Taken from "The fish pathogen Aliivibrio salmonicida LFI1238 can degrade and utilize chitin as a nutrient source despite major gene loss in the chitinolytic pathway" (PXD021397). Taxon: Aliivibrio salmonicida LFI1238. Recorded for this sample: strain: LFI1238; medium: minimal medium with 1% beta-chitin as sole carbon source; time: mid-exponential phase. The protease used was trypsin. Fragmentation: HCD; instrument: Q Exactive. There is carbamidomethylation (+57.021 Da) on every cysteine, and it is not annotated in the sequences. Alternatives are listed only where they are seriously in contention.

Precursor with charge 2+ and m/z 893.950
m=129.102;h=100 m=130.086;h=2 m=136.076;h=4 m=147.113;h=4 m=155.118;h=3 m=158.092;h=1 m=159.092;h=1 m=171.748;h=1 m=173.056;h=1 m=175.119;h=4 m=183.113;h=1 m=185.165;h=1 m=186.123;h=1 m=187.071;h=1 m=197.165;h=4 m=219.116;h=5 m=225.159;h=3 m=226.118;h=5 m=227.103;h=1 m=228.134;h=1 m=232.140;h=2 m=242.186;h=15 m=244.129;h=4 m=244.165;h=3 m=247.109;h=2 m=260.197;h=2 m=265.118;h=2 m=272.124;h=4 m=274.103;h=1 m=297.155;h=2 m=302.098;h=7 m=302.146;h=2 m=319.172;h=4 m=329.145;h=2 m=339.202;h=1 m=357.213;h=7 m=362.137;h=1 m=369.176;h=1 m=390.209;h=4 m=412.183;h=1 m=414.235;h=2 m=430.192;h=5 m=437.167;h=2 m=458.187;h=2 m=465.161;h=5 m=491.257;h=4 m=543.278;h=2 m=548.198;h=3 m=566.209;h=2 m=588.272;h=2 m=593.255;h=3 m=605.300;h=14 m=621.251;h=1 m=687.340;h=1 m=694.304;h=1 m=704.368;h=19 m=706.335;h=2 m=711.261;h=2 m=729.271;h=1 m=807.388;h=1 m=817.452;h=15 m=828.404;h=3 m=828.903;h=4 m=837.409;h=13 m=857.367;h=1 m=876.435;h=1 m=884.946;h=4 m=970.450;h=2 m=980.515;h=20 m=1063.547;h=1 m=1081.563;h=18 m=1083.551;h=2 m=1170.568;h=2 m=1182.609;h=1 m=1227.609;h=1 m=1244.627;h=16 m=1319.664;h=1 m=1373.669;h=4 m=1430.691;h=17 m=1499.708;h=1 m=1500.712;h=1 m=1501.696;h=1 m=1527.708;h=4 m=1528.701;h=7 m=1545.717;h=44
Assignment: IKN(+0.98)GEYTYIVNTASGR, 99%
Elemental formula: C78H123N21O27; Monoisotopic mass: 1785.8897 Da; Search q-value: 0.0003
Peak labels: 175.119 -> y1, 232.140 -> y2, 319.172 -> y3, 390.209 -> y4, 491.257 -> y5, 605.300 -> y6, 704.368 -> y7, 817.452 -> y8, 980.515 -> y9, 1081.563 -> y10, 1244.627 -> y11, 1373.669 -> y12, 687.340 -> y12^2, 1430.691 -> y13, 1545.717 -> y14, 837.409 -> y15^2, 242.186 -> b2, 357.213 -> b3, 414.235 -> b4, 543.278 -> b5, 706.335 -> b6, 807.388 -> b7, 970.450 -> b8, 1182.609 -> b10, 158.092 -> y1-17, 302.146 -> y3-17, 588.272 -> y6-17, 1063.547 -> y10-18, 1227.609 -> y11-17, 1527.708 -> y14-18, 1528.701 -> y14-17, 828.404 -> y15-18^2, 828.903 -> y15-17^2, 225.159 -> b2-17, 339.202 -> b3-18, 884.946 -> prec-18^2, 173.056 -> int. N(+0.98)G, 187.071 -> int. GE, 244.129 -> int. KN(+0.98), 247.109 -> int. YT-18, 265.118 -> int. YT, 302.098 -> int. N(+0.98)GE, 430.192 -> int. KN(+0.98)GE, 465.161 -> int. N(+0.98)GEY, 136.076 -> immonium Y